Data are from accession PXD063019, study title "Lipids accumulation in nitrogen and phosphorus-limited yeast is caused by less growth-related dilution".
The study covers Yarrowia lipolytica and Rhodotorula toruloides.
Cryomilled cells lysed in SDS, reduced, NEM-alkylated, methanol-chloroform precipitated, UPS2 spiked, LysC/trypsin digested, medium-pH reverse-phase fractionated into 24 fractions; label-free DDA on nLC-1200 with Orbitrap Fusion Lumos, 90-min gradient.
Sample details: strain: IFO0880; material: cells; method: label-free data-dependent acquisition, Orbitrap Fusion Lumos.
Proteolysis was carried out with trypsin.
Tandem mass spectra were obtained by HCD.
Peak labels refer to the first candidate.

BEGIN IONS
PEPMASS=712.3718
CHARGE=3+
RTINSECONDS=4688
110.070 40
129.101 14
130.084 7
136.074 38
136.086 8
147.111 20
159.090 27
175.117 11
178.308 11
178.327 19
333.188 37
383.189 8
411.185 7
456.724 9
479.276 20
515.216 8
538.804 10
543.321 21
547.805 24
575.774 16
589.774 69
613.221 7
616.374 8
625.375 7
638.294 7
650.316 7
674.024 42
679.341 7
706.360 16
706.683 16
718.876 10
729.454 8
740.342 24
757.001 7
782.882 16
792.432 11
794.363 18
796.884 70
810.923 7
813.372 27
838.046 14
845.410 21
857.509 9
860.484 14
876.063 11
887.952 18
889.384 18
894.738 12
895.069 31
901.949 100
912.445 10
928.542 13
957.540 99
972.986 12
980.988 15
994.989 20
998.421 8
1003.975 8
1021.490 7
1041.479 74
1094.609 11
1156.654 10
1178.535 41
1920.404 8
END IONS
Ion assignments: immonium H (110.070), y1-H2O (129.101), y1-NH3 (130.084), y1 (147.111), immonium W (159.090), y2 (333.188), b8^2+ (456.724), y8^2+ (479.276), b4 (515.216), y4 (543.321), y9^2+ (547.805), b10^2+ (589.774), b11^2+ (638.294), y17^3+ (674.024), precursor-H2O^3+ (706.360), precursor-NH3^3+ (706.683), y12^2+ (718.876), b13^2+ (740.342), b14^2+ (796.884), b7 (813.372), b15^2+ (845.410), y7 (860.484), b16^2+ (901.949), b8 (912.445), y8 (957.540), b17^2+ (994.989), b9 (1041.479), y9 (1094.609), b10 (1178.535)
Peptide: DRQDAINVEHPFGLPIWK [secure]
Mods: none
Calculated mass: 2134.0960 Da
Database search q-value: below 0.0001
Stretches of unproven order: R2-D4, A5-I6, F12-G13